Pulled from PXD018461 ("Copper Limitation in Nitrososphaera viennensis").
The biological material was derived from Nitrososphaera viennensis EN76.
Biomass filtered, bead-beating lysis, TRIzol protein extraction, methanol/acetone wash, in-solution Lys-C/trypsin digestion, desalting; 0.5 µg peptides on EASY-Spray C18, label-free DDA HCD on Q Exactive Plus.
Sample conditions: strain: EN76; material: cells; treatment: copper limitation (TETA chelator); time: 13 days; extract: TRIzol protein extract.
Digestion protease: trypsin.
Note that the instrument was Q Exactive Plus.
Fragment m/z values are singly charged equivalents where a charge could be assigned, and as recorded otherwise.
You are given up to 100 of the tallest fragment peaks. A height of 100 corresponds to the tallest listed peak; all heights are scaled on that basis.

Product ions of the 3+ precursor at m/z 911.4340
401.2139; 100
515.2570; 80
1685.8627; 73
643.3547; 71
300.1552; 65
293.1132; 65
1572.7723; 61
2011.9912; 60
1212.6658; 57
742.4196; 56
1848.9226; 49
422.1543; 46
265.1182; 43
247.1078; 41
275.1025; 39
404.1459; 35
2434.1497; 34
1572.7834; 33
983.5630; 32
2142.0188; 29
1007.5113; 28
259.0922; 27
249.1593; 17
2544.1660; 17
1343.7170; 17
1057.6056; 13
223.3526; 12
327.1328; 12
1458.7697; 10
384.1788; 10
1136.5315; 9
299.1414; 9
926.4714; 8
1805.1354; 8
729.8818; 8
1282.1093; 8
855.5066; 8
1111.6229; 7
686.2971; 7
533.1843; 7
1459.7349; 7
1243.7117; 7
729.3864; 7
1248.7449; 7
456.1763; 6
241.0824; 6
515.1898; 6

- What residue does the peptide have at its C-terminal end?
  R (arginine).

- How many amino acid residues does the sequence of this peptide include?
  The peptide is 22 residues long.

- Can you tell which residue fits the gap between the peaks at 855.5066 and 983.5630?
  Observed 128.0564, residue mass 128.0586, matched to glutamine (Q).

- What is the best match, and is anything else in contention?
  GIEYEEYYIDNMTQQLVKNPER 99%

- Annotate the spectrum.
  {"401.2139": "y3+", "515.2570": "y4+", "643.3547": "y5+", "742.4196": "y6+", "855.5066": "y7+", "983.5630": "y8+", "1111.6229": "y9+", "1212.6658": "y10+", "1343.7170": "y11+", "729.3864": "y12++", "1572.7834": "y13+", "1685.8627": "y14+", "1848.9226": "y15+", "2011.9912": "y16+", "300.1552": "b3+", "2544.1660": "y20-H2O+", "241.0824": "int(EE-H2O)", "259.0922": "int(EE)", "265.1182": "int(EY-CO)", "275.1025": "int(EY-H2O)", "293.1132": "int(EY)", "299.1414": "int(YY-CO)", "327.1328": "int(YY)", "404.1459": "int(EYE-H2O)", "422.1543": "int(EYE)", "456.1763": "int(EYY)", "729.8818": "y12++ isotope"}

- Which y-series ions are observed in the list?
  y3, y4, y5, y6, y7, y8, y9, y10, y11, y12, y13, y14, y15 and y16.

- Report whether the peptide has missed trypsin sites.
  1 left uncut: after K18.

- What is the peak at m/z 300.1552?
  m/z 300.1552 is b3+: the first 3 residues (GIE), charge 1+.